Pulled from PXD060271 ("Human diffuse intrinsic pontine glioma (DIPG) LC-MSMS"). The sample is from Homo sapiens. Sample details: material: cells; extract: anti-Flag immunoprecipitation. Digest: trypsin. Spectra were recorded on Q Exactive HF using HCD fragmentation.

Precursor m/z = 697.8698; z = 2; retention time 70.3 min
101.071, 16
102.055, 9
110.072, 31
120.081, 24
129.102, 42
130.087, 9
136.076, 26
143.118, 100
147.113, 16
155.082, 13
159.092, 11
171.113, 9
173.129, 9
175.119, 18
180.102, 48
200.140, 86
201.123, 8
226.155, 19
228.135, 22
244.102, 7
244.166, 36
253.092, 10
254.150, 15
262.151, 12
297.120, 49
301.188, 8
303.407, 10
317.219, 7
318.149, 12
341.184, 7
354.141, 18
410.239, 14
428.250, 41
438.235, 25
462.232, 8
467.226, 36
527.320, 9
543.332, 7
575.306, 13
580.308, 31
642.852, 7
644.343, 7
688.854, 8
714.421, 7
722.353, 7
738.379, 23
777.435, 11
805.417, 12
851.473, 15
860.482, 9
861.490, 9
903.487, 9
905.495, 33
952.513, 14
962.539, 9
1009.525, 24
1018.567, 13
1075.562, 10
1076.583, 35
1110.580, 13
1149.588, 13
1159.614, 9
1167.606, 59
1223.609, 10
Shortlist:
- [+57.0215]-GLGTGTLYIAESR (prob. 60%)
What each peak is: y(1) (175.119), y(2) (262.151), y(4) (462.232), y(6) (738.379), y(8) (952.513), y(9) (1009.525), y(10) (1110.580), y(11) (1167.606), b(2) (228.135), y(11)-H2O (1149.588), a(2) (200.140), imm(E) (102.055), imm(Y) (136.076)